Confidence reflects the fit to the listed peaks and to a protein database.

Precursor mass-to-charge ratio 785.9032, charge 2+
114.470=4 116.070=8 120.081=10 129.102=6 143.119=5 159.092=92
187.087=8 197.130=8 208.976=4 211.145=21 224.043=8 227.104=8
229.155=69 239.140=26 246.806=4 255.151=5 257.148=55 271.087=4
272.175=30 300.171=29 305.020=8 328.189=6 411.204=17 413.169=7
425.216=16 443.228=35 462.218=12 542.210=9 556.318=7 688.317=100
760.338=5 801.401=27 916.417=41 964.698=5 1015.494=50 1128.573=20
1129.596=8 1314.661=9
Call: E(+14.02)LWLVDIPEGEEK 0.90
Elemental formula: C72H111N15O24; Theoretical neutral mass: 1569.7926 Da; Precursor mass error: -0.5 ppm; Bond coverage: 7 of 12; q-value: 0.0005; Taxon: Bacillus subtilis
Fragment annotation: 116.070 (a1) | 129.102 (y1-H2O) | 159.092 (imm W) | 211.145 (int(IP)) | 227.104 (int(PE)) | 229.155 (a2) | 239.140 (b2-H2O) | 257.148 (b2) | 272.175 (int(LW-CO)) | 300.171 (int(LW)) | 328.189 (int(LVD)) | 413.169 (int(PEGE)) | 425.216 (b3-H2O) | 443.228 (b3) | 462.218 (y4) | 542.210 (int(PEGEE)) | 556.318 (b4) | 688.317 (y6) | 801.401 (y7) | 916.417 (y8) | 1015.494 (y9) | 1128.573 (y10) | 1314.661 (y11)

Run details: Sample source (organism): Bacillus subtilis subsp. subtilis str. 168. The peptides result from digestion with trypsin. The mass spectrometer used for acquisition was Q Exactive.